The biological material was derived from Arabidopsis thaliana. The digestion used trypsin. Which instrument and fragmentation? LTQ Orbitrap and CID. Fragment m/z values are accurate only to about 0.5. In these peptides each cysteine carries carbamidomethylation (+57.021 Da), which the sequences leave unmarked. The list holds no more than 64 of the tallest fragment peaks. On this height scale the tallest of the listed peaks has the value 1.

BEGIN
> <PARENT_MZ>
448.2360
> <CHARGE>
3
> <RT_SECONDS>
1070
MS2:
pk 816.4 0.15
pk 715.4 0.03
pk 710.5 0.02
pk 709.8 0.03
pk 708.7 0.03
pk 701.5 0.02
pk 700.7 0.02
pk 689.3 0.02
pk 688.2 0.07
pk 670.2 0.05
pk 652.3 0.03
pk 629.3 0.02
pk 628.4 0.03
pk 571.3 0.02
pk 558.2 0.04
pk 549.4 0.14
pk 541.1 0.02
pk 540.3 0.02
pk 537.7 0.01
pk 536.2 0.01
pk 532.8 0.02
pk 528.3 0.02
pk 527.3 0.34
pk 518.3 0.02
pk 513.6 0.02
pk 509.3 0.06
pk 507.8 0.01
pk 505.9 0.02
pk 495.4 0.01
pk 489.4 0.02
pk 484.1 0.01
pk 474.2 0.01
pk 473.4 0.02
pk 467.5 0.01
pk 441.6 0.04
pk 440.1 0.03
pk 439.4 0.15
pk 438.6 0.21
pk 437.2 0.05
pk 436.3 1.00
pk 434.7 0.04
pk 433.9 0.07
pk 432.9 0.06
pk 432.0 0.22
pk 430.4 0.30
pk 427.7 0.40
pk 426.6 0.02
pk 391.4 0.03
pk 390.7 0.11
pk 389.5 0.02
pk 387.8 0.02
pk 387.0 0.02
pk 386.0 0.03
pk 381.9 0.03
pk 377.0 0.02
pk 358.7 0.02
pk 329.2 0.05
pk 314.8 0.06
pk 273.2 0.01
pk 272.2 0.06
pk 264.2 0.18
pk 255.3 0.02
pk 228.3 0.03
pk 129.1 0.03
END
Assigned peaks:
329.2 y(3)
430.4 y(4)
628.4 y(6)
314.8 y(6) 2+
558.2 y(11) 2+
228.3 b(2)
715.4 b(7)
549.4 y(11)-H2O 2+
264.2 b(5) 2+ or y(5) 2+
527.3 y(5) or b(5)
816.4 y(8) or b(8)
Proposed peptide: VKPDSSTTPTPGR
Conf.: 98%
Formula: C56H95N17O21 | Precursor mass error: -2.0 ppm | Bond coverage: 4 of 12 | From protein: Phototropin-2 (PHOT2, P93025) | Location: 296-308 | Protein's organism: Arabidopsis thaliana | Cleavage: one end was not made by the enzyme | Residues whose order the peaks leave open: V1-K2, P3-T7, T8-P9, P11-R13